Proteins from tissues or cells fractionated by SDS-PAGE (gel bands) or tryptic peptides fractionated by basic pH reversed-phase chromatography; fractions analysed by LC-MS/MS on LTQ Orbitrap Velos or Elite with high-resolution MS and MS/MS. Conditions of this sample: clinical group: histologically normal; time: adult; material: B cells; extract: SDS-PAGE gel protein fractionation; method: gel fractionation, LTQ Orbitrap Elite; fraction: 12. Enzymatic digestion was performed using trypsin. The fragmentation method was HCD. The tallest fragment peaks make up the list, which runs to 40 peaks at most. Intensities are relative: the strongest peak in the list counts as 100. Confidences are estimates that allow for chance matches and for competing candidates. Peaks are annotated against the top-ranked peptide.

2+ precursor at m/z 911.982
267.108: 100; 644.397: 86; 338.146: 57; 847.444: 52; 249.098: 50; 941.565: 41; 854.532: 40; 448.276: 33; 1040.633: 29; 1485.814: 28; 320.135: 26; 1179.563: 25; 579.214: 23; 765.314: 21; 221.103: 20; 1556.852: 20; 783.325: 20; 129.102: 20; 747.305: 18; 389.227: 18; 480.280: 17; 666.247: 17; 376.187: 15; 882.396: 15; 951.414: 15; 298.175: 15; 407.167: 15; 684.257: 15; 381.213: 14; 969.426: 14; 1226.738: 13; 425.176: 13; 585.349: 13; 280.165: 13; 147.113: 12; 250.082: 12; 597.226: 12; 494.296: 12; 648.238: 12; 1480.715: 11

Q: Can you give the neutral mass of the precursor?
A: 1821.949 Da, where the mass equals 2 times (m/z − 1.00728).

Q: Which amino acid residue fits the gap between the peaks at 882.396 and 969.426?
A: gap=87.030; residue=serine (S); residue mass=87.032

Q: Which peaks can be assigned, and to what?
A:
ion	m/z
y1	147.113
y4	448.276
y6	644.397
y8	854.532
y9	941.565
y10	1040.633
y12	1226.738
y15	1485.814
y16	1556.852
b2	267.108
b3	338.146
b4	425.176
b6	597.226
b7	684.257
b8	783.325
b9	882.396
b10	969.426
b12	1179.563
y1-H2O	129.102
b2-H2O	249.098
b3-H2O	320.135
b4-H2O	407.167
b6-H2O	579.214
b7-H2O	666.247
b8-H2O	765.314
b10-H2O	951.414
int SPL-H2O	280.165
int SPL	298.175

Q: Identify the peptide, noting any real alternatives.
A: EHASGDSVVSPLPVTTVK
Reliability: 0.99

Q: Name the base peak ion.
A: Peak m/z 267.108 -> b2: the first 2 residues (EH), charge 1+.

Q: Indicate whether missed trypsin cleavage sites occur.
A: Missed sites: 0.